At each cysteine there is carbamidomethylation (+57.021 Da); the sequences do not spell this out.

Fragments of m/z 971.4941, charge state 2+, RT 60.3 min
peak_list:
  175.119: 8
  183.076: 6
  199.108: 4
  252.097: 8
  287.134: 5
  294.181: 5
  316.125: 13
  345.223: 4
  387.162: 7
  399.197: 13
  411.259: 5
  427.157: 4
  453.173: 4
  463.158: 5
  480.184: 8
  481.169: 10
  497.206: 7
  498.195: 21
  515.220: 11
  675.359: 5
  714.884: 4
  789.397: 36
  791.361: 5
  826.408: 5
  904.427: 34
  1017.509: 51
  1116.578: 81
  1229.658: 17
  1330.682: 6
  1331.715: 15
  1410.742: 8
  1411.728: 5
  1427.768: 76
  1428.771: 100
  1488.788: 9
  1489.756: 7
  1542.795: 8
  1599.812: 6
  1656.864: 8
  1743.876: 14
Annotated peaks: 175.119 y1, 345.223 y3, 675.359 y6, 789.397 y7, 904.427 y8, 1017.509 y9, 1116.578 y10, 1229.658 y11, 1427.768 y13, 287.134 b3, 515.220 b6, 826.408 b9, 1410.742 y13-NH3, 183.076 b2-NH3, 497.206 b6-H2O, 498.195 b6-NH3, 199.108 int PT, 316.125 int SGGN, 411.259 int PTIV, 1428.771 y13 M+1
Sequence: AQSGGNPTIVIDNGSWAVR (confident)
Intensity explained: 77%
Cleavages seen: 10 of 18
Organism: Sordaria macrospora
Measured neutral mass: 1940.974 Da

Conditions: Derived from Sordaria macrospora. The sample: strain: R19027 (wild type); genotype: wild type; genome: PRJNA391581; material: mycelium; time: 7 days; medium: BMM liquid medium; method: trypsin digestion, pH 8. The proteins were cleaved with trypsin.